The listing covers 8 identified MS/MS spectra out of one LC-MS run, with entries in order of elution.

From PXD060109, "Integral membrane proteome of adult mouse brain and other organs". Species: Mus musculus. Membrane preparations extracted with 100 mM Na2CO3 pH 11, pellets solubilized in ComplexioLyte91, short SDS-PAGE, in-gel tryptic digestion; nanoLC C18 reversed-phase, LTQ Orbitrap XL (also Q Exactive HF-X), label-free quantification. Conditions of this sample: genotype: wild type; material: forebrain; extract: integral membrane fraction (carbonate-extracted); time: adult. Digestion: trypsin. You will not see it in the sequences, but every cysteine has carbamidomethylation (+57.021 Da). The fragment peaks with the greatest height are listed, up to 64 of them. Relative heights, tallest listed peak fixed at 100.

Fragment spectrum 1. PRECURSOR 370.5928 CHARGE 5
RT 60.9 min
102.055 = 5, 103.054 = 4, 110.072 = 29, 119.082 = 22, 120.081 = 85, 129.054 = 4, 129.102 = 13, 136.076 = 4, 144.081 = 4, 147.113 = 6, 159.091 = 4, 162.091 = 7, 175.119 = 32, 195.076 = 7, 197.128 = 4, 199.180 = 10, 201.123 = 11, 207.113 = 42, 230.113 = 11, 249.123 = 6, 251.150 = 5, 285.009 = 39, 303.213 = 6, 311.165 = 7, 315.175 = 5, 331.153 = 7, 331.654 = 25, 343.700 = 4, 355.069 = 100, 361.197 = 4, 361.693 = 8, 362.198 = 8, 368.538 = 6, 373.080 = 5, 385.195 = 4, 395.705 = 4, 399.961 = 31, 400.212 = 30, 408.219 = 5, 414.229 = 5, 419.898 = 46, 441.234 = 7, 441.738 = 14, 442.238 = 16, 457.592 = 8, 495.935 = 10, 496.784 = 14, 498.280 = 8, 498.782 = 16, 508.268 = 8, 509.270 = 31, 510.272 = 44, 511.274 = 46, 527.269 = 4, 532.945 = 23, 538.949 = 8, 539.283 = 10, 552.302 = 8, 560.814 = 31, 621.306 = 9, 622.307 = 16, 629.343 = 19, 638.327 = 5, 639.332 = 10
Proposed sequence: SFEDIHQYREQIKR 99%
What each peak is: 102.055 = immonium E; 110.072 = immonium H; 120.081 = immonium F; 136.076 = immonium Y; 175.119 = y1; 207.113 = a2; 303.213 = y2; 419.898 = y9+++; 457.592 = y10+++; 495.935 = y11+++; 496.784 = y7++; 538.949 = y12+++; 539.283 = y12+++ isotope; 552.302 = y8-NH3++; 560.814 = y8++; 629.343 = y9++

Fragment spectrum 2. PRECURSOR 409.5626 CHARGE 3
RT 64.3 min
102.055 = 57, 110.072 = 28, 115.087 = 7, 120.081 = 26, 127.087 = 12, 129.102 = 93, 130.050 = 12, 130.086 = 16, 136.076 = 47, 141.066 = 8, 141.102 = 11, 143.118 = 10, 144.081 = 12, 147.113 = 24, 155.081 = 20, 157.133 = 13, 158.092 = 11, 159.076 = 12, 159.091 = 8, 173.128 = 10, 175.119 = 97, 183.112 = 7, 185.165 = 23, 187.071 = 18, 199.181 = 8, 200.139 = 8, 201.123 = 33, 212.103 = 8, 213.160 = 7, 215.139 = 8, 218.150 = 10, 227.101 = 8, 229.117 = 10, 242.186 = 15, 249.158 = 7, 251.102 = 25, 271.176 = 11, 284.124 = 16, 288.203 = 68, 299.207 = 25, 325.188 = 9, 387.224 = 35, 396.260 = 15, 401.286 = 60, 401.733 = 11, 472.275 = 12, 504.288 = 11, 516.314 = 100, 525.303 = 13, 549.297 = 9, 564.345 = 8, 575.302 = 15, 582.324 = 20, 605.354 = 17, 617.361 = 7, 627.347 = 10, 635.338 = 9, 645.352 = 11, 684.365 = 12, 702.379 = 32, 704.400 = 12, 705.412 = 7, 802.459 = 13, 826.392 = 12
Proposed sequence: KLGPEGEDLIR 99%
What each peak is: 102.055 = immonium E; 127.087 = internal GP-CO; 141.102 = b3-H2O++; 155.081 = internal GP; 158.092 = y1-NH3; 159.076 = internal EG-CO; 175.119 = y1; 187.071 = internal EG; 201.123 = internal DL-CO; 227.101 = internal PE; 229.117 = internal DL; 242.186 = b2; 271.176 = y2-NH3; 284.124 = internal GPE; 288.203 = y2; 299.207 = b3; 396.260 = b4; 401.286 = y3; 516.314 = y4; 525.303 = b5; 582.324 = b6; 627.347 = y5-H2O; 645.352 = y5; 684.365 = y6-H2O; 702.379 = y6; 826.392 = b8

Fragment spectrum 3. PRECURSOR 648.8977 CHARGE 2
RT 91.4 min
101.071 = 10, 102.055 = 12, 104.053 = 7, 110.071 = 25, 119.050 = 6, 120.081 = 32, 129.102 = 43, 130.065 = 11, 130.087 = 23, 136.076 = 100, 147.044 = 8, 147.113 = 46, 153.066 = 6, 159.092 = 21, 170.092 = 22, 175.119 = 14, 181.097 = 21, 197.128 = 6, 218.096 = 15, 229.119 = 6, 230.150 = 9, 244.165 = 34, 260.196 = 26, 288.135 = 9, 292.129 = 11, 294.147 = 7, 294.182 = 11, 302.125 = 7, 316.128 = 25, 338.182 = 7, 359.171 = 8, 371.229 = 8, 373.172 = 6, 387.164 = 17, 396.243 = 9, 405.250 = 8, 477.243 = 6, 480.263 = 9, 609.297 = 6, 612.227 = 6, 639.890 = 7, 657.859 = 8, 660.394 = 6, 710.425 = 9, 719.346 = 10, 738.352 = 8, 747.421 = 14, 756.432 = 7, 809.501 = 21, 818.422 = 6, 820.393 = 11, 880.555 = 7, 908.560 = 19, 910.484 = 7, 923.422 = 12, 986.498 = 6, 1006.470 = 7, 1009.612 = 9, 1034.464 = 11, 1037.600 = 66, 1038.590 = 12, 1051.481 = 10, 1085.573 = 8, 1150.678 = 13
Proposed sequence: RPILETVVEIK 98%
What each peak is: 102.055 = immonium E; 129.102 = y1-H2O; 130.087 = y1-NH3; 147.113 = y1; 260.196 = y2; 371.229 = y3-H2O; 396.243 = b7-H2O++; 405.250 = b7++; 639.890 = p-H2O++; 710.425 = b6; 809.501 = b7; 908.560 = b8; 1009.612 = a9; 1037.600 = b9; 1150.678 = b10
Likely co-fragmented peptide: NMQNAEEWFK (2+, m/z 648.79): 294.182 = y2; 480.263 = y3; 738.352 = y5; 923.422 = y7; 1051.481 = y8

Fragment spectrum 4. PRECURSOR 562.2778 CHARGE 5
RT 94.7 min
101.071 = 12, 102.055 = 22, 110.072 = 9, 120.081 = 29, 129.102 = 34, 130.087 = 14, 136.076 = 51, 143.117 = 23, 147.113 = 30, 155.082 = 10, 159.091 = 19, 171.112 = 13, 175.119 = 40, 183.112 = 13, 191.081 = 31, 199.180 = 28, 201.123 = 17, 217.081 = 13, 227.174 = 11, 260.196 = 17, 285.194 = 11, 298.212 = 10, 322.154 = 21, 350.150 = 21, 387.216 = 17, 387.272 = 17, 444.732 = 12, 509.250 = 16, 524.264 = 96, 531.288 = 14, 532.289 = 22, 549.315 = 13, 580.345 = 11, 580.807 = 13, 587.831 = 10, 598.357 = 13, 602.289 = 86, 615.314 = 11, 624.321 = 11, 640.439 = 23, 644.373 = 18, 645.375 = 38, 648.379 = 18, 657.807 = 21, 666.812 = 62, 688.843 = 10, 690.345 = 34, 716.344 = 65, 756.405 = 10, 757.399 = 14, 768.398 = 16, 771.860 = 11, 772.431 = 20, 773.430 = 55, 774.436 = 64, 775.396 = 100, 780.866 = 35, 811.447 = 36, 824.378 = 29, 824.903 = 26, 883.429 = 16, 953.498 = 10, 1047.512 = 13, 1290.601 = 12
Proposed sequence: RKPNYSSVDLSEVEWEDRDDVLR 99%
What each peak is: 102.055 = immonium E; 136.076 = immonium Y; 159.091 = immonium W; 175.119 = y1; 183.112 = internal LS-H2O; 201.123 = internal LS; 217.081 = internal SE; 387.216 = y6++; 387.272 = y3; 444.732 = y7++; 509.250 = y8++; 524.264 = b9++; 580.807 = b10++; 602.289 = y9++; 615.314 = b11-H2O++; 624.321 = b11++; 657.807 = y10-H2O++; 666.812 = y10++; 688.843 = b12++; 716.344 = y11++; 756.405 = y6-NH3; 771.860 = y12-H2O++; 773.430 = y6; 780.866 = y12++; 824.378 = y13++; 1047.512 = b9

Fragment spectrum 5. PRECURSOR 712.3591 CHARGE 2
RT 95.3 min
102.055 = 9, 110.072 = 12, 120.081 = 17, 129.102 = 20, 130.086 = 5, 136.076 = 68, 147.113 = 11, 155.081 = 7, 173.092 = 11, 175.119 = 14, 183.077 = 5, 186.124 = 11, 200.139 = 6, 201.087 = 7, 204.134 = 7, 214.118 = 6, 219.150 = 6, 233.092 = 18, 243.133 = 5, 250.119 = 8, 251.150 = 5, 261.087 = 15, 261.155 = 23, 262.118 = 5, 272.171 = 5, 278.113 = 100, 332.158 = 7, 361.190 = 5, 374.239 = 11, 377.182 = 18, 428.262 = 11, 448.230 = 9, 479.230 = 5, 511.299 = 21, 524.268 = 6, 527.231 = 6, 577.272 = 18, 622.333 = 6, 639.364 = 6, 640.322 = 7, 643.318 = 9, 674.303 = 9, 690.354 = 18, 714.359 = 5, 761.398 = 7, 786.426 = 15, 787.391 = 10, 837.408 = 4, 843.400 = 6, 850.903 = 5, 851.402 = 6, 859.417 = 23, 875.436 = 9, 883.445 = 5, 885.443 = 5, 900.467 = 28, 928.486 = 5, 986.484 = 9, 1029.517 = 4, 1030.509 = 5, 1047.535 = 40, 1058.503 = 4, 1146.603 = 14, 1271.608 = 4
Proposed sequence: YNVFNFQHIGGK 99%
What each peak is: 110.072 = immonium H; 120.081 = immonium F; 129.102 = y1-H2O; 130.086 = y1-NH3; 136.076 = immonium Y; 147.113 = y1; 186.124 = y2-H2O; 204.134 = y2; 214.118 = internal NV; 250.119 = a2; 251.150 = internal HI; 261.087 = b2-NH3; 261.155 = y3; 262.118 = internal FN; 278.113 = b2; 361.190 = internal NVF; 374.239 = y4; 377.182 = b3; 511.299 = y5; 524.268 = y9++; 527.231 = internal NFQH; 622.333 = y6-NH3; 786.426 = y7; 883.445 = y8-NH3; 900.467 = y8; 1030.509 = y9-NH3; 1047.535 = y9; 1146.603 = y10

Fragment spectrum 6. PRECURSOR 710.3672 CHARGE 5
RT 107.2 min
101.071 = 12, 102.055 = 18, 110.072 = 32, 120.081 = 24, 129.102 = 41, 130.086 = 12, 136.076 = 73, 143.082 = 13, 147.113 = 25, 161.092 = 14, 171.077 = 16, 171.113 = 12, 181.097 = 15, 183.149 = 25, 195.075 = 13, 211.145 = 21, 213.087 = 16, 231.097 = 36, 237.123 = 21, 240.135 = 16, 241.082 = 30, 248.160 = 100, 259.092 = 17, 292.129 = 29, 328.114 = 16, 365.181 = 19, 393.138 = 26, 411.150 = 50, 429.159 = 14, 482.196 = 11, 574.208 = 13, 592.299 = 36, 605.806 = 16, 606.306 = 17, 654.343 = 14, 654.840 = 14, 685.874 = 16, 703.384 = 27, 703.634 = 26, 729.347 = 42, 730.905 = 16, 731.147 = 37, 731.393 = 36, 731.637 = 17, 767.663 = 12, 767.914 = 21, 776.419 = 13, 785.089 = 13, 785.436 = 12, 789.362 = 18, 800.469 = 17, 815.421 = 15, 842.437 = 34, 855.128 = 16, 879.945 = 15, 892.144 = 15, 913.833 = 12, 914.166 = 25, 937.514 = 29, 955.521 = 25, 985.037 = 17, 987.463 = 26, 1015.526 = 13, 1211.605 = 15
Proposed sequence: EESTYQASSVLHNIHGLKEENLLIIHGTADTK 90%
What each peak is: 101.071 = immonium Q; 102.055 = a1; 110.072 = immonium H; 129.102 = y1-H2O; 130.086 = y1-NH3; 136.076 = immonium Y; 147.113 = y1; 171.113 = internal GL; 231.097 = a2; 241.082 = b2-H2O; 248.160 = y2; 259.092 = b2; 292.129 = internal YQ; 328.114 = b3-H2O; 365.181 = y7++; 429.159 = b4-H2O; 592.299 = y6; 729.347 = y7; 785.089 = y21+++; 842.437 = y8; 913.833 = y25+++; 914.166 = y25+++ isotope; 937.514 = y26+++; 955.521 = y9

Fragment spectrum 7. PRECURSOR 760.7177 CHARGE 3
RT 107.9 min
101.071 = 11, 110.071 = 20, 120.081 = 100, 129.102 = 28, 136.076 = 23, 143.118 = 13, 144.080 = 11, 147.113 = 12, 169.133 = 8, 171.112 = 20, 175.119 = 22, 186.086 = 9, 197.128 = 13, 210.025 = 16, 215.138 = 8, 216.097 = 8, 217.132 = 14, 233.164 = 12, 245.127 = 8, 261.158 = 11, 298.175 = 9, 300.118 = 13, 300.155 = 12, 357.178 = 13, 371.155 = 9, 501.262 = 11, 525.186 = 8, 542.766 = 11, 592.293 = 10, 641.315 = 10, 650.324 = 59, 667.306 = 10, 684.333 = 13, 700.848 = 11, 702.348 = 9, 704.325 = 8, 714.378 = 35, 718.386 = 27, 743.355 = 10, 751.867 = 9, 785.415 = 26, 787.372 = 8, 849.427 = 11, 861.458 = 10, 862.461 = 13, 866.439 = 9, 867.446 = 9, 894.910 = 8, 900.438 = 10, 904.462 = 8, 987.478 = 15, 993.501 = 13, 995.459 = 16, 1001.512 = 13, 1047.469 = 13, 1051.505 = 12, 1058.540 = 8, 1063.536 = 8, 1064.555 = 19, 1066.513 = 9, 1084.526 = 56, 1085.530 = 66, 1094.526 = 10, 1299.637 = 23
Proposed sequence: NAAGEAGLPVTPGSGPWGSAASLGR 90%
What each peak is: 175.119 = y1; 186.086 = b2; 216.097 = internal GSA; 298.175 = internal PVT; 501.262 = y10++; 641.315 = y14-H2O++; 650.324 = y14++; 667.306 = b8-NH3; 684.333 = b8; 700.848 = y15++; 718.386 = y8; 904.462 = y9; 1001.512 = y10; 1058.540 = y11; 1299.637 = y14
Likely co-fragmented peptide: LPDGSSFTNQFPSDAPLEEAR (3+, m/z 760.03): 704.325 = b7; 714.378 = y6; 785.415 = y7; 900.438 = y8; 987.478 = y9; 1047.469 = b10; 1084.526 = y10

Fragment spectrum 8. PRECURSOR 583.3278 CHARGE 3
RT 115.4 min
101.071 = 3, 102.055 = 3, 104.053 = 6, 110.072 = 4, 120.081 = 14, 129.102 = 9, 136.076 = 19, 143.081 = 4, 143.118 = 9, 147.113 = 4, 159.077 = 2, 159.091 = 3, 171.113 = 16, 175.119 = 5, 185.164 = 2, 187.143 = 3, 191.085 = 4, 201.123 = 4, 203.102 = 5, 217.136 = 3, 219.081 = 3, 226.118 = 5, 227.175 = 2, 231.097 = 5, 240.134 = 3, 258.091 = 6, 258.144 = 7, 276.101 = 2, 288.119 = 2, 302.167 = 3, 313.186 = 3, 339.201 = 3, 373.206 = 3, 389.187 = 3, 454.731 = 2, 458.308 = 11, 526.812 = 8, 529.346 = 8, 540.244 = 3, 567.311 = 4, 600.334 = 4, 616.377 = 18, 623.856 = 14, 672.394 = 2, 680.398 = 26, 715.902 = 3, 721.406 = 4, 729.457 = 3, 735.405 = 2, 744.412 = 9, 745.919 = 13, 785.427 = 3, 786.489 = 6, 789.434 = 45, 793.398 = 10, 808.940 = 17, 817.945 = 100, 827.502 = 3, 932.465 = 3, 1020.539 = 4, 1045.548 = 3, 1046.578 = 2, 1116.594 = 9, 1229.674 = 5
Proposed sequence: LGSMILALRPRPNYF 99%
What each peak is: 104.053 = immonium M; 120.081 = immonium F; 136.076 = immonium Y; 143.118 = a2; 171.113 = b2; 191.085 = internal SM-CO; 219.081 = internal SM; 227.175 = internal IL; 240.134 = b3-H2O; 258.091 = internal GSM-H2O; 258.144 = b3; 276.101 = internal GSM; 389.187 = b4; 526.812 = b10++; 540.244 = y4; 567.311 = y9++; 623.856 = y10++; 680.398 = y11++; 745.919 = y12++; 789.434 = y13++; 793.398 = y6; 808.940 = y14-H2O++; 817.945 = y14++; 932.465 = y7-NH3; 1045.548 = y8-NH3; 1116.594 = y9-NH3; 1229.674 = y10-NH3